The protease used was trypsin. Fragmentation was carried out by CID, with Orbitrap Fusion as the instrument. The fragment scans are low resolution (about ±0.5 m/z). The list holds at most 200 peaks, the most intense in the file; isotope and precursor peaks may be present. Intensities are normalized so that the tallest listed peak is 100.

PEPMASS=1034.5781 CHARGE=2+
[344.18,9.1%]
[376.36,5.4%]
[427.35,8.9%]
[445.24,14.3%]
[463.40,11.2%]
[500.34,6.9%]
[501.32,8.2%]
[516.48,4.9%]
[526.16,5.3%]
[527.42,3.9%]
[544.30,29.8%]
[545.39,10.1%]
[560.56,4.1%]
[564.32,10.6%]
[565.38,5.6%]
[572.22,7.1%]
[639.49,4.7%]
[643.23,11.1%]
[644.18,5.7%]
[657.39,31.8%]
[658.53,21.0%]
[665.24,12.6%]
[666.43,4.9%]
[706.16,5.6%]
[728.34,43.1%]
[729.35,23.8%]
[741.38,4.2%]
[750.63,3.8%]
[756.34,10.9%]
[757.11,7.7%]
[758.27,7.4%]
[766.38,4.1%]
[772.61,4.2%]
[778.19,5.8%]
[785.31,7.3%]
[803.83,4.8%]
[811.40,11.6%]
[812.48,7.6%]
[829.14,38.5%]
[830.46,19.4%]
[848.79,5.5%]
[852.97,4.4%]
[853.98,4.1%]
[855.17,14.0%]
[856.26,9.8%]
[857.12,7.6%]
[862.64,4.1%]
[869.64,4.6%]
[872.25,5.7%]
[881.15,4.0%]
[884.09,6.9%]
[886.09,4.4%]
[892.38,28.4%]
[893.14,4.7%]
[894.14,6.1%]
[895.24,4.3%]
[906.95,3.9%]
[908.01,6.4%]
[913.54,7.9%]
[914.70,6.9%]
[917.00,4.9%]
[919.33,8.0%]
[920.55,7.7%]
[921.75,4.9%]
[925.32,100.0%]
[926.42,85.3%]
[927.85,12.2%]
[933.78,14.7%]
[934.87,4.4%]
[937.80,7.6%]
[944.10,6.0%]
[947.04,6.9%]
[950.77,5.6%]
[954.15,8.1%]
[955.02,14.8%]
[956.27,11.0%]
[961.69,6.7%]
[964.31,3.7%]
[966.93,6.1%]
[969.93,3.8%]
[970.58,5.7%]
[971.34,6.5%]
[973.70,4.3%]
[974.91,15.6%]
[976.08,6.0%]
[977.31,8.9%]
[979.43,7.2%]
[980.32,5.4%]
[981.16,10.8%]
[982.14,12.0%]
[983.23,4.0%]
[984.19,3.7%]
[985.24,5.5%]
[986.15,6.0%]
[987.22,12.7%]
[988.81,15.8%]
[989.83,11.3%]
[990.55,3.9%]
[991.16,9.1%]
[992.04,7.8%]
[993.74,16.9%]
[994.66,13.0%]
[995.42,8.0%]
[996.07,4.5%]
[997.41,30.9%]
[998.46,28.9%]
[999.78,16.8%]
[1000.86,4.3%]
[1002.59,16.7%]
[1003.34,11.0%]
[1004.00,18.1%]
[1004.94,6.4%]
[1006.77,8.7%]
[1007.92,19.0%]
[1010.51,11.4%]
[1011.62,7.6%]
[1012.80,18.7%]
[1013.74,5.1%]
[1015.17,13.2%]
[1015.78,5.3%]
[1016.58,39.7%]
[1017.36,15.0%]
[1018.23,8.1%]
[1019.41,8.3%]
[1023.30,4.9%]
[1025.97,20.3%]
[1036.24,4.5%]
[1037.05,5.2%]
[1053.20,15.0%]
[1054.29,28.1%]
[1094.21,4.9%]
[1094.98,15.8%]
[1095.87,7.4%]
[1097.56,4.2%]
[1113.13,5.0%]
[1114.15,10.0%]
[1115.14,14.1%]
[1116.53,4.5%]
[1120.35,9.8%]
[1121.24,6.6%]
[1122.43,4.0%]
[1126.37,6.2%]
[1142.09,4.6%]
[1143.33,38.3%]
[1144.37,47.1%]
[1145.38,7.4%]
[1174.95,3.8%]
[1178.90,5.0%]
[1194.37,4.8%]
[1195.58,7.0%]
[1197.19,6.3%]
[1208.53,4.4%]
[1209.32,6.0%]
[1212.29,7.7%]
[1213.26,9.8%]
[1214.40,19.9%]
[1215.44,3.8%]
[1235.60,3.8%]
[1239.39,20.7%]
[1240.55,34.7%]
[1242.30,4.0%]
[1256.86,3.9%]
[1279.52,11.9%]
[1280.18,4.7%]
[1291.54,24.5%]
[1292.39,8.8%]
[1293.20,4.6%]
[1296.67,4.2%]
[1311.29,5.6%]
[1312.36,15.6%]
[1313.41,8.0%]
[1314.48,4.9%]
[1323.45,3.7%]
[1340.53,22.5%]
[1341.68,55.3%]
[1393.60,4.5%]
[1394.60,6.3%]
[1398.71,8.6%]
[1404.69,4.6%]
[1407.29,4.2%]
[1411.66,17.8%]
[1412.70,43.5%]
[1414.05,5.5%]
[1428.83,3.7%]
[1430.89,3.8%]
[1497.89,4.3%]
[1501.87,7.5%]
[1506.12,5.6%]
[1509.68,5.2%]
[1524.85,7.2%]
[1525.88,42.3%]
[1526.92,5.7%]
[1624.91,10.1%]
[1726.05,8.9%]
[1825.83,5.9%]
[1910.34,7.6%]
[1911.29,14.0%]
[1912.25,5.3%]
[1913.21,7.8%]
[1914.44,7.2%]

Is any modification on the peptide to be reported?
Yes. To report: a TMT 6/10/11-plex tag on the N-terminus and a TMT 6/10/11-plex tag on K14.

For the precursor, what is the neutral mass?
Neutral mass: 2067.142 Da; formula: (m/z − 1.00728) × 2.

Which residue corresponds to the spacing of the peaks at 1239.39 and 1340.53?
It works out to 101.14, which fits threonine (T) (residue mass 101.05).

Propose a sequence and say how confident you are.
(tmt)-NTVLATWQPYTTSK(tmt)
Confidence: 0.99
Close rivals: none

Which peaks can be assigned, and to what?
b1 (344.18), b2 or y2-18 (445.24), y2 (463.40), b3-18 (526.16), b3 (544.30), b3 iso1 (545.39), y3 (564.32), b4 (657.39), y4 (665.24), y4 iso1 (666.43), b5 (728.34), b5 iso1 (729.35), b6-18 (811.40), b6-18 iso1 (812.48), b6 (829.14), y6 (925.32), b7-18 (997.41), y7 (1053.20), b8-17 (1126.37), b8 (1143.33), y8 (1239.39), b9 (1240.55), y9 (1340.53), y10-18 (1393.60), y10-17 (1394.60), y10 (1411.66)

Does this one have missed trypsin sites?
Zero missed sites.

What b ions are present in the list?
b1, b3, b4, b5, b6, b8 and b9.

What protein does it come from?
Eukaryotic translation initiation factor 2A (EIF2A, Q9BY44), residues 87 to 100.